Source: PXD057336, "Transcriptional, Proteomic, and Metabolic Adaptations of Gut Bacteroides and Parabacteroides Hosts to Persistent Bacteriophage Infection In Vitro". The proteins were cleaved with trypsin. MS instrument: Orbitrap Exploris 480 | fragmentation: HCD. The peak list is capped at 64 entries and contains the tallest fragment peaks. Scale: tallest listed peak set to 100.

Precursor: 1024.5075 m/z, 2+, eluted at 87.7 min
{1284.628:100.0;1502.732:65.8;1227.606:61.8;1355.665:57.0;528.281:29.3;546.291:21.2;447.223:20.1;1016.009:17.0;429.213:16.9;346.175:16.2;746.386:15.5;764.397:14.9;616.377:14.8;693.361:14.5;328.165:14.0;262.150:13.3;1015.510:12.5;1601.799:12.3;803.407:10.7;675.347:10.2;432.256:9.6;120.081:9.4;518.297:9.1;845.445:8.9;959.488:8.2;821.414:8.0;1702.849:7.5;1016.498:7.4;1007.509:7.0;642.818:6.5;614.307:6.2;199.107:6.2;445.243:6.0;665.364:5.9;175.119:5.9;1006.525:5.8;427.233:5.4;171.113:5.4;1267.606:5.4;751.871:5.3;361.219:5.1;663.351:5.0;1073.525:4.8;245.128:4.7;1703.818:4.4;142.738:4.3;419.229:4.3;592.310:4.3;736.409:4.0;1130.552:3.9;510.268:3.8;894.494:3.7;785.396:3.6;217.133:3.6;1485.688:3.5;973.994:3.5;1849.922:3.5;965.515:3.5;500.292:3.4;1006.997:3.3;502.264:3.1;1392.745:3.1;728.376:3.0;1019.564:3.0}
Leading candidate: TPFTVFAGPGNNGGDALAVSR (prob. 99%)
Modifications: none
Chemical formula: C90H138N26O29
Monoisotopic mass: 2047.0123 Da
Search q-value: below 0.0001
Precursor neutral mass: 2047.000 Da
Order not fixed by the main ion series: G13-D15, A16-L17
Ion assignments:
- 120.081: F immonium
- 171.113: a(2)
- 175.119: y(1)
- 199.107: b(2)
- 217.133: internal PF-CO
- 245.128: internal PF
- 262.150: y(2)
- 328.165: b(3)-H2O
- 346.175: b(3)
- 361.219: y(3)
- 419.229: a(4)
- 429.213: b(4)-H2O
- 432.256: y(4)
- 445.243: internal PFTV
- 447.223: b(4)
- 518.297: a(5)
- 528.281: b(5)-H2O
- 546.291: b(5)
- 592.310: internal PFTVF
- 614.307: y(13)++
- 616.377: y(6)
- 642.818: y(14)++
- 663.351: internal PFTVFA
- 665.364: a(6)
- 675.347: b(6)-H2O
- 693.361: b(6)
- 746.386: b(7)-H2O
- 751.871: y(16)++
- 764.397: b(7)
- 803.407: b(8)-H2O
- 821.414: b(8)
- 845.445: y(9)
- 959.488: y(10)
- 973.994: y(20)++
- 1015.510: precursor-H2O++
- 1016.009: precursor-H2O++ isotope
- 1073.525: y(11)
- 1130.552: y(12)
- 1227.606: y(13)
- 1267.606: y(14)-NH3
- 1284.628: y(14)
- 1355.665: y(15)
- 1502.732: y(16)
- 1601.799: y(17)
- 1702.849: y(18)
- 1849.922: y(19)